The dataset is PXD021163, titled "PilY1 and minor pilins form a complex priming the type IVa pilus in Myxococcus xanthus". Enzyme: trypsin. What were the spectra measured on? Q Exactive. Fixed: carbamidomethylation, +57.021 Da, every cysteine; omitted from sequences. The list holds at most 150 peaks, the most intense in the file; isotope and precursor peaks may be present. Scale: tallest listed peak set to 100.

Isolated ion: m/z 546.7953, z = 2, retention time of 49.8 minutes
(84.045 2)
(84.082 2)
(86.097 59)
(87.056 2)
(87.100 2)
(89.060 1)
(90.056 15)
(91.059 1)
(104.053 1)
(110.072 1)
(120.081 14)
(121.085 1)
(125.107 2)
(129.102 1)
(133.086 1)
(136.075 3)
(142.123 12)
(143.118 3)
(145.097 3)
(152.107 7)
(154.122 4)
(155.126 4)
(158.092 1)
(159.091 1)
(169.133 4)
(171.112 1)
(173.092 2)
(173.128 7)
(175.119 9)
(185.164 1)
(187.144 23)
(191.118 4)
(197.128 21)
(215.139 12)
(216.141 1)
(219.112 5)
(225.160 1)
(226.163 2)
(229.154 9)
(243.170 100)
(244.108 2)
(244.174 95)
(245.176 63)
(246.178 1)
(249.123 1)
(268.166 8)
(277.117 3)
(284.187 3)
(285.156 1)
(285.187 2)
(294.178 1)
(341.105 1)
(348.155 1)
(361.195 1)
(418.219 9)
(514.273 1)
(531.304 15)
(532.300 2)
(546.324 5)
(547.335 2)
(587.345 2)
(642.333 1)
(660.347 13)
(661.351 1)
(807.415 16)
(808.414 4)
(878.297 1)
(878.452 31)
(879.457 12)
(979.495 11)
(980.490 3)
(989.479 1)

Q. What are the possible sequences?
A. LTAFELGWR [0.99]

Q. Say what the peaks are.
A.
ion	m/z
E-H2O immonium	84.045
L/I immonium	86.097
L/I immonium iso1	87.100
F immonium	120.081
F immonium iso1	121.085
int. LG-CO	143.118
int. TA-CO	145.097
y1-NH3	158.092
W immonium	159.091
int. LG	171.112
int. TA	173.092
y1	175.119
a2	187.144
int. AF-CO	191.118
b2-H2O	197.128
b2	215.139
b2 iso1	216.141
int. AF	219.112
int. GW	244.108
int. FE-CO	249.123
b3-H2O	268.166
int. FE	277.117
int. AFE	348.155
y2	361.195
y3	418.219
y4-NH3	514.273
y4	531.304
y5-H2O	642.333
y5	660.347
y5 iso1	661.351
y6	807.415
y6 iso1	808.414
y7	878.452
y7 iso1	879.457
y8	979.495
y8 iso1	980.490

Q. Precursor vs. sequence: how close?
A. Theory gives m/z 546.7955; the error is then -0.3 ppm.

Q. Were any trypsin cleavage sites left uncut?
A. No, none.